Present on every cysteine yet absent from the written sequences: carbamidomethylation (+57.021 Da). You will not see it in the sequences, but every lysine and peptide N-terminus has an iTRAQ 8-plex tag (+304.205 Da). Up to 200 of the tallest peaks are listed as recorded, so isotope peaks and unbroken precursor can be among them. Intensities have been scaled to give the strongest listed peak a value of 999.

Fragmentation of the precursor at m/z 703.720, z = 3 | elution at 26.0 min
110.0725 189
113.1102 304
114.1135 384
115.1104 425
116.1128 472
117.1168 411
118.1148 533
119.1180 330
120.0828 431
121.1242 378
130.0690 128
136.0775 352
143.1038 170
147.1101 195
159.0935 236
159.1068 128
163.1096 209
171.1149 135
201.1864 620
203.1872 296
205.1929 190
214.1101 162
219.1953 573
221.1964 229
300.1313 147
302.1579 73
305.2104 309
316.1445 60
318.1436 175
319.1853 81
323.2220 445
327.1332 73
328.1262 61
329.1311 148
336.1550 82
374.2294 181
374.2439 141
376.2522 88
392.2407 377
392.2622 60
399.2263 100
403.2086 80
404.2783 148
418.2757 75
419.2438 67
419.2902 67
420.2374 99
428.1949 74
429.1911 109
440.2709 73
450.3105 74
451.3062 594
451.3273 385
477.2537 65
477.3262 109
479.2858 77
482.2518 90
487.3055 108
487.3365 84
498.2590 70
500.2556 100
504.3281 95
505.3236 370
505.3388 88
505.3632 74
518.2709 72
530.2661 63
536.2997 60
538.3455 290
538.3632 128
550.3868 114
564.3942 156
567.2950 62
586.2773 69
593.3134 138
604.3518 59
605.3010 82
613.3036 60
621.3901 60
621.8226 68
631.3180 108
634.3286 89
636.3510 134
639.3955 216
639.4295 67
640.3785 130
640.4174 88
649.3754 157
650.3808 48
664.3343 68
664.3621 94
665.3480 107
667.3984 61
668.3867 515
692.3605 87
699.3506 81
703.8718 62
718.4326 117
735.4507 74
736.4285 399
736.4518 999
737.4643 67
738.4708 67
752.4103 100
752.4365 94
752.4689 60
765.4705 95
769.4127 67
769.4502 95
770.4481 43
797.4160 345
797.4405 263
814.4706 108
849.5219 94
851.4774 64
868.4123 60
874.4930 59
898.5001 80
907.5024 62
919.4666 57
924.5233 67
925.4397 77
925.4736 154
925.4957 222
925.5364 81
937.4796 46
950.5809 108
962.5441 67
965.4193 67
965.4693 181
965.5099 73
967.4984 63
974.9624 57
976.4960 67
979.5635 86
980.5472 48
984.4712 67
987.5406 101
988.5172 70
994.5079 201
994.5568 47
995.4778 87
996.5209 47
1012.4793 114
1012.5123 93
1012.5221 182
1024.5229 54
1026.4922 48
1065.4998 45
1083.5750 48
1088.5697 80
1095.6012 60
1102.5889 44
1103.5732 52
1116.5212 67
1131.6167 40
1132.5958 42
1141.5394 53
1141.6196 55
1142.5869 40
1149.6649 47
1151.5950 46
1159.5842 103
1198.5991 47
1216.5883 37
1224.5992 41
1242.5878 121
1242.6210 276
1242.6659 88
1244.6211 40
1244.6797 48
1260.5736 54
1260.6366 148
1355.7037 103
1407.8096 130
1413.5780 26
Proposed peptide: SLYEQSFTIPTSK (confidence 0.99)
PTMs: only the fixed ones | Elemental formula: C82[13C]14H153N21[15N]2O29 | Bond coverage: 11 of 12 | Residues whose order the peaks leave open: S12-K13
Fragment matches: {"113.1102": "reporter", "114.1135": "reporter", "115.1104": "reporter", "116.1128": "reporter", "117.1168": "reporter", "118.1148": "reporter", "119.1180": "reporter", "136.0775": "imm Y", "305.2104": "whole tag", "318.1436": "int(SFT-H2O)", "336.1550": "int(SFT)", "392.2407": "b1", "477.3262": "a2", "505.3236": "b2", "538.3455": "y2", "621.3901": "y3-H2O", "639.3955": "y3", "668.3867": "b3", "718.4326": "y4-H2O", "736.4518": "y4", "797.4405": "b4", "849.5219": "y5", "925.4957": "b5", "950.5809": "y6", "994.5079": "b6-H2O", "995.4778": "b6-NH3", "1012.5221": "b6", "1159.5842": "b7", "1242.6210": "b8-H2O", "1260.6366": "b8", "1355.7037": "b9-H2O"}

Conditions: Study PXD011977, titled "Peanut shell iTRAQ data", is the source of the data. Organism(s): Arachis hypogaea. Sample details: run type: fraction series; material: shell; extract: high-pH reversed-phase peptide fraction; itraq channels: mixed treatment conditions. Proteolytic enzyme: trypsin. Recorded on TripleTOF 5600.